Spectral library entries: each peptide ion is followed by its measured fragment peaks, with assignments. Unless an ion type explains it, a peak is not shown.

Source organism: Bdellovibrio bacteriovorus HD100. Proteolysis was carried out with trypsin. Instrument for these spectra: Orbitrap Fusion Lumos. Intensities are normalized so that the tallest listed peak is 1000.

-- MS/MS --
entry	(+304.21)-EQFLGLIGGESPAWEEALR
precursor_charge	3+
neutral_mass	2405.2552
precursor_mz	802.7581
mz,intensity,Ion
879.487,1000,b5
1301.608,537,y12
709.382,521,b3
992.571,414,b6
971.490,401,y8
562.314,279,b2
1058.523,195,y9
822.466,186,b4
1244.585,159,y11
964.576,91,a6
617.323,90,y5
488.281,89,y4
1414.694,88,y13
434.256,87,b1
874.440,79,y7
486.249,79,y8(2+)
120.080,76,immonium F
681.387,73,a3
359.239,68,y3
175.118,68,y1
1105.659,49,b7
1187.564,47,y10
1284.599,42,y12-H2O iso1
1283.596,33,y12-H2O
691.371,32,b3-H2O
331.124,32,int GGES
244.092,26,int GGE
171.112,26,int LG
794.472,25,a4
169.097,24,int PA
1584.789,22,y15
228.133,21,int IGG
143.118,21,int LG-CO
274.102,20,int GES
159.091,18,immonium W
684.297,17,int PAWEEA
1040.512,17,y9-H2O
288.202,16,y2
357.175,16,int IGGE
534.319,16,a2
284.196,15,int LGL
217.081,13,int ES
529.766,13,y9(2+)
355.175,11,int PAW
1348.748,11,b10
786.374,10,y6-NH3
544.303,10,b2-H2O
Conf.: high

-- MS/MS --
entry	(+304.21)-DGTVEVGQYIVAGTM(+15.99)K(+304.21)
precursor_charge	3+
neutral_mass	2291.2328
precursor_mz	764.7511
mz,intensity,Ion
806.420,1000,b5
1090.568,401,b8
451.320,332,y1
677.379,316,b4
756.423,310,y4
692.426,300,y4-CH4SO
905.489,284,b6
827.461,246,y5
136.075,184,immonium Y
1253.632,178,b9
962.509,177,b7
862.529,173,y6-CH4SO
578.311,156,b3
598.353,146,y2
926.529,133,y6
285.155,121,int VGQ
534.359,86,y2-CH4SO
369.711,79,y4-H2O(2+)
635.403,79,y3-CH4SO
699.402,78,y3
405.229,70,y5-H2O(2+)
349.150,65,int GQY
809.452,58,y5-H2O
299.682,55,y2(2+)
305.215,52,cleaved tag
414.235,52,y5(2+)
738.413,50,y4-H2O
1366.711,46,b10
277.154,42,int YI
420.242,41,b1
887.483,40,b6-H2O
1039.619,39,y7
1062.575,39,a8
292.129,35,int QY
249.159,34,int YI-CO
350.204,31,y3(2+)
1072.560,29,b8-H2O
378.716,28,y4(2+)
560.303,27,b3-H2O
264.134,26,int QY-CO
1225.630,26,a9
1465.777,25,b11
229.117,25,int VE
908.519,23,y6-H2O
975.618,23,y7-CH4SO
Conf.: high

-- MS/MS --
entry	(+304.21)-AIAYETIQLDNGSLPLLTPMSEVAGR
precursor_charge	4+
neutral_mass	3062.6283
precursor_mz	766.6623
mz,intensity,Ion
846.411,1000,y8
560.372,715,b3
723.435,453,b4
852.477,427,b5
953.524,404,b6
935.513,382,b6-H2O
947.457,360,y9
1271.681,341,y12 iso1
618.319,332,y6
1270.676,312,y12
489.335,254,b2
211.143,200,int LP
749.357,192,y7
423.709,188,y8(2+)
1060.541,184,y10
136.075,183,immonium Y
183.149,151,int LP-CO
1066.607,147,b7
376.251,135,b1
402.245,130,y4
1048.598,120,b7-H2O
324.227,118,int LPL
1194.667,101,b8
1253.669,91,y12-H2O iso1
201.105,88,int PM-CO
242.149,85,int IQ
1252.670,82,y12-H2O
531.286,80,y5
357.176,66,int QLD
215.138,65,int TI
293.113,55,int YE
627.340,53,y12-H2O(2+) iso1
303.177,50,y3
626.837,48,y12-H2O(2+)
229.100,46,int PM
287.098,45,int DNG
1174.634,44,y11 iso1
343.197,44,int TIQ
1173.626,36,y11
1042.534,30,y10-H2O
1383.753,24,y13
Conf.: high

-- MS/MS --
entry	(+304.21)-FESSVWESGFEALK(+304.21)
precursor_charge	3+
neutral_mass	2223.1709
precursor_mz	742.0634
mz,intensity,Ion
854.455,1000,b5
451.319,861,y1
564.403,492,y2
635.440,452,y3
755.388,385,b4
159.091,322,immonium W
764.482,223,y4
836.445,218,b5-H2O
1040.531,215,b6
737.376,202,b4-H2O
1169.577,161,b7
120.080,143,immonium F
826.462,141,a5
316.128,107,int WE
668.355,91,b3
581.324,83,b2
1313.640,83,b9
277.117,81,int FE
911.550,61,y5
452.281,59,b1
1055.602,59,y7
421.171,58,int ESGF
1012.542,56,a6
968.572,52,y6
746.471,51,y4-H2O
385.149,50,int WES-H2O
727.390,49,a4
1295.622,43,b9-H2O
205.097,39,int GF
305.215,36,cleaved tag
348.153,36,int FEA
292.128,34,int SGF
403.157,34,int WES
1256.605,31,b8
249.123,27,int FE-CO
Conf.: high

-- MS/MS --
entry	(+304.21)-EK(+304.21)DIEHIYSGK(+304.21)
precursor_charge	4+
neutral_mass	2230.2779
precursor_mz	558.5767
mz,intensity,Ion
612.360,1000,b5(2+)
451.319,378,y1
491.297,325,b3(2+)
758.437,317,y4
454.262,278,b6(3+)
110.071,277,immonium H
595.374,258,y3
680.889,212,b6(2+)
547.839,177,b4(2+)
508.341,145,y2
305.215,48,cleaved tag
871.519,46,y5
267.109,31,int EH
1223.704,19,b5
251.102,17,int YS
380.192,13,int IEH
Conf.: high